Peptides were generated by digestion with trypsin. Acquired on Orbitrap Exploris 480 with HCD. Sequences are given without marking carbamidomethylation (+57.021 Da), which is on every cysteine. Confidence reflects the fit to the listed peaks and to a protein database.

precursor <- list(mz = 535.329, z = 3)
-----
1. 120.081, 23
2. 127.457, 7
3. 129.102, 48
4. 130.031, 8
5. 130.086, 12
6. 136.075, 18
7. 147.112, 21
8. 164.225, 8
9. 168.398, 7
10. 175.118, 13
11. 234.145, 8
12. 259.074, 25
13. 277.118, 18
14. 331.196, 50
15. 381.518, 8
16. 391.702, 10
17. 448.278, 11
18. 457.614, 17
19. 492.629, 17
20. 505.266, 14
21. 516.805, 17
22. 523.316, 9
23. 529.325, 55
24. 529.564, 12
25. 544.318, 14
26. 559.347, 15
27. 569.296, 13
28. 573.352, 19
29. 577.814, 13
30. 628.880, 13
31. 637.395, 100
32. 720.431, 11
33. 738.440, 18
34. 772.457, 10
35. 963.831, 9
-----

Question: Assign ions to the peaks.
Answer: y1 = 147.112, y2 = 234.145, y3 = 331.196, b7++ = 448.278, b8++ = 516.805, b9++ = 573.352, b10++ = 637.395, y1-H2O = 129.102, y1-NH3 = 130.086, b10-NH3++ = 628.880, b12-H2O++ = 720.431, precursor-H2O+++ = 529.325

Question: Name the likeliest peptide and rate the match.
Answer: RINIRIEHIKPSK - very strong

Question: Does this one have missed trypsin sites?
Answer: Missed sites: 2, after R1 and R5.

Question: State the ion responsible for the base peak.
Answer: m/z 637.395 is due to b10++, that is, the first 10 residues (RINIRIEHIK), charge 2+.

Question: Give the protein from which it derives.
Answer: Large ribosomal subunit protein eL21 (rpl-21, P34334), residues 88 to 100.

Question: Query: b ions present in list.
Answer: b7, b8, b9 and b10.